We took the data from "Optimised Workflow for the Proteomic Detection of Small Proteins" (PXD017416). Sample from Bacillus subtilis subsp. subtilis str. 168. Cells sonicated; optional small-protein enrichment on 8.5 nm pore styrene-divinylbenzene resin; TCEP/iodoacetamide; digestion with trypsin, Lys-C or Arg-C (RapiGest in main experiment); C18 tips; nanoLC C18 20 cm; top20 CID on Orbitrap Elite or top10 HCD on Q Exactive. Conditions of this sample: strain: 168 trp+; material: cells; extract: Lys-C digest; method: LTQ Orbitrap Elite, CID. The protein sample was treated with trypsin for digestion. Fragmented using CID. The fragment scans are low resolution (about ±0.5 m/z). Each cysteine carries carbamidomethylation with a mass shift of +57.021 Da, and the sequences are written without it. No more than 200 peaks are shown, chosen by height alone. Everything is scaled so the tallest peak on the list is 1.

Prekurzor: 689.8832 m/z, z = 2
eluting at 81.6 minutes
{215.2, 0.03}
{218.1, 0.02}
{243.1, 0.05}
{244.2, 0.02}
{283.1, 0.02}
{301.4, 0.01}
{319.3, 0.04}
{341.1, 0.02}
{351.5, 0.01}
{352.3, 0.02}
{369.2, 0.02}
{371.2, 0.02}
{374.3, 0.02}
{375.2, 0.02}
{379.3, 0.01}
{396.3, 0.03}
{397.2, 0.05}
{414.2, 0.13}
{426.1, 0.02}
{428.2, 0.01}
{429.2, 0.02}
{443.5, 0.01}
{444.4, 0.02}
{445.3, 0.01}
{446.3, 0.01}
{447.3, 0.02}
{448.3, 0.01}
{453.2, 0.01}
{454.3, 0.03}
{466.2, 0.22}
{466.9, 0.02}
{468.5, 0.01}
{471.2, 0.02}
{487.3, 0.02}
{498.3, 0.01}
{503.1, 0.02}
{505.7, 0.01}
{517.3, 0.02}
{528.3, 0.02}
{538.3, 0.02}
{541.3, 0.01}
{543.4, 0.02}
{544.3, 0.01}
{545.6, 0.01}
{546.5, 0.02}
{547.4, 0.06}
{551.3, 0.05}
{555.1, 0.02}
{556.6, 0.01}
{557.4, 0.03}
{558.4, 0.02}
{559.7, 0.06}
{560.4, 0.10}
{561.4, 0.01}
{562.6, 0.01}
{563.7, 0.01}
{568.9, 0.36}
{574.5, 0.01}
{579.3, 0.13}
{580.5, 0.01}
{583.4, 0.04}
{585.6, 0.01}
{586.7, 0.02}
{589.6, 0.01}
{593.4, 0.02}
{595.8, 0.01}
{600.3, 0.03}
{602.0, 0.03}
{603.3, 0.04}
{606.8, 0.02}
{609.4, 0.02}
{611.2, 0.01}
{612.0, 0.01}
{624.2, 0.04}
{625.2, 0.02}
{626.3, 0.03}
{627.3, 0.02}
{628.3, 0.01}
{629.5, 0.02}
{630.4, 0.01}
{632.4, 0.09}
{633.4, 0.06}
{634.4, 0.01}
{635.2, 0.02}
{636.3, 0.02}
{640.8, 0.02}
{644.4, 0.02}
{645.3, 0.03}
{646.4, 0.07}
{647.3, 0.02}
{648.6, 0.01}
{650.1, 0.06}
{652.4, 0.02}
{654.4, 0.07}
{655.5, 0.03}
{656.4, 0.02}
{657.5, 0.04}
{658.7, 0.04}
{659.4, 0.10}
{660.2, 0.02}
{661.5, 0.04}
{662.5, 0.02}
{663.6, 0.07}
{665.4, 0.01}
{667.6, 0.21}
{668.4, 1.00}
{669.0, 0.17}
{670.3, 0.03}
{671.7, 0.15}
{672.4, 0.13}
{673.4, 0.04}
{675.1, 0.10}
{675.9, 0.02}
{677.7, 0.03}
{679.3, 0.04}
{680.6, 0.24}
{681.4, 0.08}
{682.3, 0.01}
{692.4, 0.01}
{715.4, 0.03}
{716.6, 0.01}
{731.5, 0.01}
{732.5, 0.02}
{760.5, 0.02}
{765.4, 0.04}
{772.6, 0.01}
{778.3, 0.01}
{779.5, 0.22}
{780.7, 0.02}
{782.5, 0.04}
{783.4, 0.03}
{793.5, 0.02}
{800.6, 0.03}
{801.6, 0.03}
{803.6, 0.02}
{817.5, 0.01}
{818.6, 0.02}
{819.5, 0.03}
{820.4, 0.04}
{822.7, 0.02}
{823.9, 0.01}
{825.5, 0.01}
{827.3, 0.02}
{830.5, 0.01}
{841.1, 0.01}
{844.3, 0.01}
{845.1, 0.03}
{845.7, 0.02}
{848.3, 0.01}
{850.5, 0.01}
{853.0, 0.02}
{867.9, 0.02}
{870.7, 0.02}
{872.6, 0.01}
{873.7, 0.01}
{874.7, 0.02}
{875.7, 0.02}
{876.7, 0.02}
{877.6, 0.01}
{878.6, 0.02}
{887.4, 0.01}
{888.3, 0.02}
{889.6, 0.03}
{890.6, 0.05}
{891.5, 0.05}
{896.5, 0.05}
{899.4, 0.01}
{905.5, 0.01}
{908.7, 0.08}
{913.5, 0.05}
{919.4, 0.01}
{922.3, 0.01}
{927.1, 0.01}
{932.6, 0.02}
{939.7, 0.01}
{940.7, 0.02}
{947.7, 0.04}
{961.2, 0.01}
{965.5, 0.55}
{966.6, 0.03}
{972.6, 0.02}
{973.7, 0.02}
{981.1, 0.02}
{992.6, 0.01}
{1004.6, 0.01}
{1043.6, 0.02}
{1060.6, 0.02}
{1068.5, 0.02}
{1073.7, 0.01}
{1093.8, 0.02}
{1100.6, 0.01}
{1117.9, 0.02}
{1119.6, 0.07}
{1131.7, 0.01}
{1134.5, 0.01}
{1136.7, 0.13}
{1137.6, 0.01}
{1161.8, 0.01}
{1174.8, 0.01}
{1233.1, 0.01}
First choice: IEK(carb)GESLIFTAK
Confidence in the match: 90%
Close rivals: none found
Mods: carbamylation on K3
Molecular formula: C62H103N15O20
Calculated mass: 1377.7504 Da
Precursor mass error: +1.1 ppm
Measured neutral mass: 1377.752 Da
Residues the ladder does not order: I1-E2, S6-L7, A11-K12
Peak identities: 218.1 -> y2+, 319.3 -> y3+, 466.2 -> y4+, 579.3 -> y5+, 779.5 -> y7+, 908.7 -> y8+, 965.5 -> y9+, 1136.7 -> y10+, 568.9 -> y10++, 243.1 -> b2+, 414.2 -> b3+, 600.3 -> b5+, 800.6 -> b7+, 913.5 -> b8+, 1119.6 -> y10-NH3+, 396.3 -> b3-H2O+, 397.2 -> b3-NH3+, 454.3 -> b4-NH3+, 583.4 -> b5-NH3+, 670.3 -> b6-NH3+, 782.5 -> b7-H2O+, 896.5 -> b8-NH3+, 215.2 -> a2+, 659.4 -> a6+, 680.6 -> p-H2O++, 580.5 -> y5+ iso1, 966.6 -> y9+ iso1, 1137.6 -> y10+ iso1